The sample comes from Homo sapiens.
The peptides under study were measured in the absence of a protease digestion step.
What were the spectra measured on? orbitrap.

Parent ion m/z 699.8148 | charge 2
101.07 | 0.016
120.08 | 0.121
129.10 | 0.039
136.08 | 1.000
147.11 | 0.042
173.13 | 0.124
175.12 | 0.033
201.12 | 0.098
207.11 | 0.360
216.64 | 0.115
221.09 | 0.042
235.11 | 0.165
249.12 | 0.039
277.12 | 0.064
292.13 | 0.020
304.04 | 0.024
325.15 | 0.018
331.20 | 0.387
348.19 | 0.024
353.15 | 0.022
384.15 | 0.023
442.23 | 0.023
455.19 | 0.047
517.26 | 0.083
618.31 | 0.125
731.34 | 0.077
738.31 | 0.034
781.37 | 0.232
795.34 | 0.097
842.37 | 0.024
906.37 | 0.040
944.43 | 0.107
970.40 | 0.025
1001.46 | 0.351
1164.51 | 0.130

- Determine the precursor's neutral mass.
  1397.615 Da, where the mass equals 2 times (m/z − 1.00728).

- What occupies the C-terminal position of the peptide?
  The residue is lysine (K).

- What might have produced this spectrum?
  YAYGYYTGEPSK
Probability correct: 0.99
Lower-ranked matches: none close

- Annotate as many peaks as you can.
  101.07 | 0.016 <none>
120.08 | 0.121 <none>
129.10 | 0.039 <y1-H2O>
136.08 | 1.000 <immonium Y>
147.11 | 0.042 <y1>
173.13 | 0.124 <none>
175.12 | 0.033 <none>
201.12 | 0.098 <none>
207.11 | 0.360 <a2>
216.64 | 0.115 <none>
221.09 | 0.042 <internal YG>
235.11 | 0.165 <b2>
249.12 | 0.039 <none>
277.12 | 0.064 <none>
292.13 | 0.020 <internal AYG>
304.04 | 0.024 <none>
325.15 | 0.018 <none>
331.20 | 0.387 <y3>
348.19 | 0.024 <none>
353.15 | 0.022 <none>
384.15 | 0.023 <internal YGY>
442.23 | 0.023 <y4-H2O>
455.19 | 0.047 <b4>
517.26 | 0.083 <y5>
618.31 | 0.125 <y6>
731.34 | 0.077 <none>
738.31 | 0.034 <none>
781.37 | 0.232 <y7>
795.34 | 0.097 <none>
842.37 | 0.024 <none>
906.37 | 0.040 <none>
944.43 | 0.107 <y8>
970.40 | 0.025 <none>
1001.46 | 0.351 <y9>
1164.51 | 0.130 <y10>

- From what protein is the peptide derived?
  Glutathione S-transferase 3, mitochondrial (MGST3, O14880), residues 100 to 111.

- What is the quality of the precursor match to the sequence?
  From the calculated m/z, 699.8142, an error of +0.8 ppm follows.

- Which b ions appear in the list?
  b2 and b4.

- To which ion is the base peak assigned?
  You are looking at immonium Y at m/z 136.08, which corresponds to the immonium ion of tyrosine.